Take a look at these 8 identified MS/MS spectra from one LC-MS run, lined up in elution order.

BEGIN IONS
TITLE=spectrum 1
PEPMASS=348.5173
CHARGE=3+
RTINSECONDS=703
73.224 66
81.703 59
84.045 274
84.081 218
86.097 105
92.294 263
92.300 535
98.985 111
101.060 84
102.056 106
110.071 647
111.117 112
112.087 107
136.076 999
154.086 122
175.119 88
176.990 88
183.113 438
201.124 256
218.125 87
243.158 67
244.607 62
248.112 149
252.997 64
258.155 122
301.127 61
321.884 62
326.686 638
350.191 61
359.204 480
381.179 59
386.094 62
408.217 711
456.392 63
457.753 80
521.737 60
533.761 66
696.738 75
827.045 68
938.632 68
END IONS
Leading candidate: EVYHRPSR (prob. 99%)
Order not fixed by the main ion series: P6-S7
Explained peaks: {"175.119": "y1", "359.204": "y3", "258.155": "y4^2+", "326.686": "y5^2+", "218.125": "y5^3+", "408.217": "y6^2+", "457.753": "y7^2+", "102.056": "a1", "201.124": "a2", "301.127": "internal YH", "84.045": "immonium E-H2O", "110.071": "immonium H", "112.087": "immonium R-NH3", "136.076": "immonium Y"}

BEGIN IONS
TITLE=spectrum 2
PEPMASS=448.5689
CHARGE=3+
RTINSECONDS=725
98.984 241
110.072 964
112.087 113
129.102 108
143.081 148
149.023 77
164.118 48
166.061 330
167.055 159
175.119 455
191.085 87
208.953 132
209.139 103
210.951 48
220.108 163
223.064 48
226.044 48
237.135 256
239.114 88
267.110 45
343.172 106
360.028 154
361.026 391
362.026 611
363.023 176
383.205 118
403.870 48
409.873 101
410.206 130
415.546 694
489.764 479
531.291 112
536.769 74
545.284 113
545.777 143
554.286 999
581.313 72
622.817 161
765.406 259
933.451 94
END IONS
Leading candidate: VHEGRPHIQDR (prob. 99%)
Order not fixed by the main ion series: G4-R5, P6-H7, I8-D10
Explained peaks: {"175.119": "y1", "531.291": "y4", "765.406": "y6", "383.205": "y6^2+", "489.764": "y8^2+", "554.286": "y9^2+", "622.817": "y10^2+", "415.546": "y10^3+", "237.135": "b2", "545.284": "y9-H2O^2+", "545.777": "y9-NH3^2+", "209.139": "a2", "239.114": "internal HE-CO", "267.110": "internal HE", "343.172": "internal EGR", "110.072": "immonium H", "112.087": "immonium R-NH3"}

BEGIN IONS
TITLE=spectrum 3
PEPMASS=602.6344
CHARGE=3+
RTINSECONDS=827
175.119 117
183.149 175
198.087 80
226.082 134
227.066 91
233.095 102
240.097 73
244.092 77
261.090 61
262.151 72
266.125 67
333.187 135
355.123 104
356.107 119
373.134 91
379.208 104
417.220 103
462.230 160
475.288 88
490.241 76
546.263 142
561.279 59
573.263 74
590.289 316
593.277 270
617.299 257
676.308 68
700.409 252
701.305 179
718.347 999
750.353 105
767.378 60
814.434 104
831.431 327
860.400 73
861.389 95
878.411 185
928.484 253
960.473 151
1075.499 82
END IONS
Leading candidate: QIHQADGQPLTAEQNR (prob. 99%)
Order not fixed by the main ion series: Q1-H3, Q4-G7, Q14-N15
Explained peaks: {"175.119": "y1", "417.220": "y3", "546.263": "y4", "617.299": "y5", "718.347": "y6", "831.431": "y7", "928.484": "y8", "379.208": "b3", "750.353": "b7", "878.411": "b8", "490.241": "b4-NH3", "561.279": "b5-NH3", "676.308": "b6-NH3", "860.400": "b8-H2O", "861.389": "b8-NH3", "244.092": "internal ADG", "266.125": "internal HQ"}

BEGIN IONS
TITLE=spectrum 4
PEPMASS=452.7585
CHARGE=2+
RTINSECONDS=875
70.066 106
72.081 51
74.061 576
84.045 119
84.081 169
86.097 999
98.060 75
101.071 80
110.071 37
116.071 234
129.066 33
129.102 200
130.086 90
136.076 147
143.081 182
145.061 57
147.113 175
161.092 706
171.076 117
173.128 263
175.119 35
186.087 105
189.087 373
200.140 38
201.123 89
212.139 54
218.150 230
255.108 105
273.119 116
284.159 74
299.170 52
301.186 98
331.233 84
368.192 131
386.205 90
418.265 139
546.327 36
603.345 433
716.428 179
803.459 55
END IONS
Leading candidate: TSLGQSIAK (prob. 99%)
Order not fixed by the main ion series: none
Explained peaks: {"147.113": "y1", "218.150": "y2", "331.233": "y3", "418.265": "y4", "546.327": "y5", "603.345": "y6", "716.428": "y7", "803.459": "y8", "189.087": "b2", "129.102": "y1-H2O", "130.086": "y1-NH3", "200.140": "y2-H2O", "201.123": "y2-NH3", "171.076": "b2-H2O", "284.159": "b3-H2O", "74.061": "a1", "161.092": "a2", "186.087": "internal GQ", "255.108": "internal GQS-H2O", "273.119": "internal GQS", "299.170": "internal LGQ", "386.205": "internal SLGQ", "84.045": "immonium Q-NH3", "84.081": "immonium K-NH3", "86.097": "immonium L/I", "101.071": "immonium Q"}

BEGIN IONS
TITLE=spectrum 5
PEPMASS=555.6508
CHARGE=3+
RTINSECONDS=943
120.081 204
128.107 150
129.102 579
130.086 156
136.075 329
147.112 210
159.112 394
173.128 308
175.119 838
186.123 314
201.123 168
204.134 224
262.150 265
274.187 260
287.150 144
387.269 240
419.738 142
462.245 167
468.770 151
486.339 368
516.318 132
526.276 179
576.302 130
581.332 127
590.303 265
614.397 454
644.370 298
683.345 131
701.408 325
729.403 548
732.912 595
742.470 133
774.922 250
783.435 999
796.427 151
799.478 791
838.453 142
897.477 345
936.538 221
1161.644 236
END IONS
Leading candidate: VTFRPQHGQQVLVR (prob. 99%)
Order not fixed by the main ion series: F3-R4, P5-Q6
Explained peaks: {"175.119": "y1", "274.187": "y2", "387.269": "y3", "486.339": "y4", "614.397": "y5", "799.478": "y7", "936.538": "y8", "468.770": "y8^2+", "1161.644": "y10", "581.332": "y10^2+", "732.912": "y12^2+", "783.435": "y13^2+", "201.123": "b2", "729.403": "b6", "462.245": "b8^2+", "526.276": "b9^2+", "590.303": "b10^2+", "774.922": "y13-NH3^2+", "173.128": "a2", "701.408": "a6", "120.081": "immonium F"}

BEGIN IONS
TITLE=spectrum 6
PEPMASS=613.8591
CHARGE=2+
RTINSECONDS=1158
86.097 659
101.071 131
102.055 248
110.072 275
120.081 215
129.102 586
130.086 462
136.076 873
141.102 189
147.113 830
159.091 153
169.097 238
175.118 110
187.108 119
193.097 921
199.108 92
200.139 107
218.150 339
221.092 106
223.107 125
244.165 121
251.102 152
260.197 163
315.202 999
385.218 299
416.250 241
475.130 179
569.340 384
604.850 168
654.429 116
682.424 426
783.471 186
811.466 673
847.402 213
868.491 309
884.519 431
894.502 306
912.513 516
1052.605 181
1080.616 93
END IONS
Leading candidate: RLDLALETPAK (prob. 99%)
Order not fixed by the main ion series: R1-D3, L4-A5
Explained peaks: {"147.113": "y1", "218.150": "y2", "315.202": "y3", "416.250": "y4", "385.218": "b3", "569.340": "b5", "682.424": "b6", "811.466": "b7", "912.513": "b8", "129.102": "y1-H2O", "130.086": "y1-NH3", "200.139": "y2-H2O", "1052.605": "y10-H2O", "894.502": "b8-H2O", "654.429": "a6", "783.471": "a7", "884.519": "a8", "604.850": "p-H2O^2+", "141.102": "internal PA-CO", "169.097": "internal PA", "199.108": "internal TP", "86.097": "immonium L/I", "102.055": "immonium E"}

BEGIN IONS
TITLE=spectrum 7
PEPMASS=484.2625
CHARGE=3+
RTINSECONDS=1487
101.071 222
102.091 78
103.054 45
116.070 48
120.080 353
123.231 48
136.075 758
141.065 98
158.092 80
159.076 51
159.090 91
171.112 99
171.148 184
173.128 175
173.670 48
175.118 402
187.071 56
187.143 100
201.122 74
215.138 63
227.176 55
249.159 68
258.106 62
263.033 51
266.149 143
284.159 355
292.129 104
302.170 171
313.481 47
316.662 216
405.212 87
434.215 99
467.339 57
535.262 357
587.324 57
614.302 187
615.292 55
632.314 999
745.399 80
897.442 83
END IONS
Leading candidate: LSTLYQLPTMQR (prob. 99%)
Order not fixed by the main ion series: L1-S2, L4-Q6, M10-Q11
Explained peaks: {"175.118": "y1", "434.215": "y3", "535.262": "y4", "632.314": "y5", "316.662": "y5^2+", "745.399": "y6", "201.122": "b2", "302.170": "b3", "158.092": "y1-NH3", "614.302": "y5-H2O", "615.292": "y5-NH3", "284.159": "b3-H2O", "173.128": "a2", "187.143": "internal TL-CO", "215.138": "internal TL", "292.129": "internal YQ", "405.212": "internal LYQ", "101.071": "immonium Q", "136.075": "immonium Y"}

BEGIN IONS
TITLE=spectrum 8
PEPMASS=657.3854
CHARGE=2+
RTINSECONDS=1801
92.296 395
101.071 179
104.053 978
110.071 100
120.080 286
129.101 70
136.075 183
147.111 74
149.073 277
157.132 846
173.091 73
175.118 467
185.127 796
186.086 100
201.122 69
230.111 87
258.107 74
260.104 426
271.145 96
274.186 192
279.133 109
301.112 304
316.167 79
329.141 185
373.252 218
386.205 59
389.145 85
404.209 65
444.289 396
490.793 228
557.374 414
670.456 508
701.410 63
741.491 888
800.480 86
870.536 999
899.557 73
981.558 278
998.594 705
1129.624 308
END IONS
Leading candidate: ALMQEALLAVVR (prob. 99%)
Order not fixed by the main ion series: A1-L2
Explained peaks: {"175.118": "y1", "274.186": "y2", "373.252": "y3", "444.289": "y4", "557.374": "y5", "670.456": "y6", "741.491": "y7", "870.536": "y8", "998.594": "y9", "1129.624": "y10", "185.127": "b2", "316.167": "b3", "981.558": "y9-NH3", "490.793": "y9-H2O^2+", "157.132": "a2", "230.111": "internal QE-CO", "258.107": "internal QE", "260.104": "internal MQ", "329.141": "internal QEA", "389.145": "internal MQE", "101.071": "immonium Q", "104.053": "immonium M"}

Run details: The protease here was trypsin. Ions fragmented via HCD.